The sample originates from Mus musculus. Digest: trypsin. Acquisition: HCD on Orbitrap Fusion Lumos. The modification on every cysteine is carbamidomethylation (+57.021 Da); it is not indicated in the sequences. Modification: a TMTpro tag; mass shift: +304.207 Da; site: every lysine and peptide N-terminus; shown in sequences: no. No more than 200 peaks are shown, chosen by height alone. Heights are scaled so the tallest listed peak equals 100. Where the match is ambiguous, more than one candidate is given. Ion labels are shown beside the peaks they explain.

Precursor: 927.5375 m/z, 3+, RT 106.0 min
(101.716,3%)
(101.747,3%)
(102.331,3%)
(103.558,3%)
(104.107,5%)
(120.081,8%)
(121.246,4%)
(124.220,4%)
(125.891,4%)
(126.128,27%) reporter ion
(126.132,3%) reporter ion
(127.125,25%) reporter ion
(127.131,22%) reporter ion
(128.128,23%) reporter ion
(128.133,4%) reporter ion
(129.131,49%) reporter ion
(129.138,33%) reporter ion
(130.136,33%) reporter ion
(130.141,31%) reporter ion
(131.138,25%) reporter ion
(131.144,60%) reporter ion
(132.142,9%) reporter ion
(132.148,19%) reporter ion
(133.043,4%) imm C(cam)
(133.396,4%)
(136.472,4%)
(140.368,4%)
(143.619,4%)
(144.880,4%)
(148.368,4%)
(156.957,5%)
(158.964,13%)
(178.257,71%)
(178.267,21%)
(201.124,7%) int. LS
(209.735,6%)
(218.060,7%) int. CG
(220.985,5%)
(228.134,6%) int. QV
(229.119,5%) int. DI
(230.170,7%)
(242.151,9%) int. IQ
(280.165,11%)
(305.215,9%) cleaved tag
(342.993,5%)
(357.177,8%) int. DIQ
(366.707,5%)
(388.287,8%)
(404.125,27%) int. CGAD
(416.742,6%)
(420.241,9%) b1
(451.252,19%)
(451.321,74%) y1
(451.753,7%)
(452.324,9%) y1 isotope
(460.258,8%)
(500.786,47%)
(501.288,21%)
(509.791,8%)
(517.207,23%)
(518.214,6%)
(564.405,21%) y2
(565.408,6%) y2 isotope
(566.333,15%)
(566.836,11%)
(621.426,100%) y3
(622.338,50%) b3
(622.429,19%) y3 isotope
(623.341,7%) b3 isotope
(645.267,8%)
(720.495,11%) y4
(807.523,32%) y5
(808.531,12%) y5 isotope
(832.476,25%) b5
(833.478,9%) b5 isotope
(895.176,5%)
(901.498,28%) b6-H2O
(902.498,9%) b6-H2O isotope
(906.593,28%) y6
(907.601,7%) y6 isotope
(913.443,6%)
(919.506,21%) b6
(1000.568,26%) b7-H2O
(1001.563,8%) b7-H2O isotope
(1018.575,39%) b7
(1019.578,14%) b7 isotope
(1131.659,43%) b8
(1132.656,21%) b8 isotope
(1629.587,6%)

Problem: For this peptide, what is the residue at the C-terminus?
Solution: The residue is lysine (K).

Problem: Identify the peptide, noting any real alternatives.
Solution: DTTPLSVLCGADIQVVSVGIK (0.90)